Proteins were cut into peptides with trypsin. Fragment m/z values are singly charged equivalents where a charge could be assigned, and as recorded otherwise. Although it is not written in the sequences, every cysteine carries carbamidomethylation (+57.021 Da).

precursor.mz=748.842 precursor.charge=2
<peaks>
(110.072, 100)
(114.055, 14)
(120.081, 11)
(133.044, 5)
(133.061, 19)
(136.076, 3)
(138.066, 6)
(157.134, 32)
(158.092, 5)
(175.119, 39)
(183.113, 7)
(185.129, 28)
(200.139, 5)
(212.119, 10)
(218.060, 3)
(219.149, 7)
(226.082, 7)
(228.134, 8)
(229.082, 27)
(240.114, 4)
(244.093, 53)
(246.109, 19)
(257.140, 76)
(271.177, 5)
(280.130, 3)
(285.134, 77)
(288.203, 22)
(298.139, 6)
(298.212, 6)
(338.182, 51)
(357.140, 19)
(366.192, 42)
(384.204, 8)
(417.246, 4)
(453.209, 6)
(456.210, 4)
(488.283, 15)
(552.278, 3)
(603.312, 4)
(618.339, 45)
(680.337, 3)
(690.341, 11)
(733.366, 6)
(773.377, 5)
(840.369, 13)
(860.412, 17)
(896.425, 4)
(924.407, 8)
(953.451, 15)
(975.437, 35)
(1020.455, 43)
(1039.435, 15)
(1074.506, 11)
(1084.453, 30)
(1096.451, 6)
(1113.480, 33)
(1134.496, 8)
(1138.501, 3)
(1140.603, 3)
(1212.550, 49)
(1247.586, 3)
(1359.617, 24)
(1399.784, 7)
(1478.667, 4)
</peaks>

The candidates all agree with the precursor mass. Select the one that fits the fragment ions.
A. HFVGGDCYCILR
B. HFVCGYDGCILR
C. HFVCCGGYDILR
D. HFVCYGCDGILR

B. Ion matches (b and y): 7 for A, 11 for B, 8 for C and 9 for D.

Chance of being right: 99%
Labelled peaks:
m/z 175.12: y1+
m/z 288.20: y2+
m/z 618.34: y5+
m/z 733.37: y6+
m/z 896.43: y7+
m/z 953.45: y8+
m/z 1113.48: y9+
m/z 1212.55: y10+
m/z 1359.62: y11+
m/z 285.13: b2+
m/z 384.20: b3+
m/z 158.09: y1-NH3+
m/z 271.18: y2-NH3+
m/z 1096.45: y9-NH3+
m/z 366.19: b3-H2O+
m/z 257.14: a2+
m/z 218.06: int(CG)
m/z 110.07: immonium H
m/z 120.08: immonium F
m/z 133.04: immonium C(cam)
m/z 136.08: immonium Y